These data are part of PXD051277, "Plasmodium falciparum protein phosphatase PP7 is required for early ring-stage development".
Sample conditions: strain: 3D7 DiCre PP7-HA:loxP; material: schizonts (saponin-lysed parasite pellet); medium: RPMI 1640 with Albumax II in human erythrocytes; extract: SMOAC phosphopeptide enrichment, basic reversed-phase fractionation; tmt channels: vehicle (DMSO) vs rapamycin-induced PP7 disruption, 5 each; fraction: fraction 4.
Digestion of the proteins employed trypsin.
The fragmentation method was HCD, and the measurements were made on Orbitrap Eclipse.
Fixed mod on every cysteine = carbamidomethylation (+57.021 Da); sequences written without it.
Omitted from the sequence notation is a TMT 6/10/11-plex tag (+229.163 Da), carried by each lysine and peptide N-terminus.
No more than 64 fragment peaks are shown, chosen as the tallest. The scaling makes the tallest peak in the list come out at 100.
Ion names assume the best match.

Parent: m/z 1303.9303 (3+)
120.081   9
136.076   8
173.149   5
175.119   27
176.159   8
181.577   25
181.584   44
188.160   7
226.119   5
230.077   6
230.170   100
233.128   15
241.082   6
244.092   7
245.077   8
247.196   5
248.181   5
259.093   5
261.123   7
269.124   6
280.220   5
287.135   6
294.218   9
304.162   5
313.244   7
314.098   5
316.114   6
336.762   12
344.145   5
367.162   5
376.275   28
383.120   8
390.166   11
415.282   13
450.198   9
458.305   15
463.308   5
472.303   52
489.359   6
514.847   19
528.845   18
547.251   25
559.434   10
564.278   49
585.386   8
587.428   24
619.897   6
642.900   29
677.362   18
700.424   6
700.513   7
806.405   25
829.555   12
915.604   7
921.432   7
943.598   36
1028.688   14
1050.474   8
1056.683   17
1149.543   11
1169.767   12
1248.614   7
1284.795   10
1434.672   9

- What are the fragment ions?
    136.08 Y immonium
  175.12 y1
  230.17 cleaved tag
  233.13 internal PY-CO
  241.08 internal EE-H2O
  244.09 internal EN
  245.08 internal DE
  259.09 internal EE
  261.12 internal PY
  287.14 y2-NH3
  294.22 b1²⁺
  304.16 y2
  316.11 internal EEG
  344.15 internal VED
  390.17 internal PYE
  415.28 b3²⁺
  450.20 y3-NH3
  472.30 b4²⁺
  528.85 b5²⁺
  547.25 y4-NH3
  559.43 a1
  564.28 y4
  585.39 b6²⁺
  587.43 b1
  677.36 y5
  700.51 b2
  806.41 y6
  829.56 b3
  915.60 a4
  921.43 y7
  943.60 b4
  1028.69 a5
  1050.47 y8
  1056.68 b5
  1149.54 y9
  1169.77 b6
  1248.61 y10
  1434.67 y12

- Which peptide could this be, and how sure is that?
  KIENLLNNLS[Phospho]S[Phospho]DEEEEGEVVEDEIPYER
Estimated probability: 0.90
Alternative assignments: none in contention

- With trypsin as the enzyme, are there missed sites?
  The count is 1, after K1.

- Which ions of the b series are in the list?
  b1, b2, b3, b4, b5 and b6.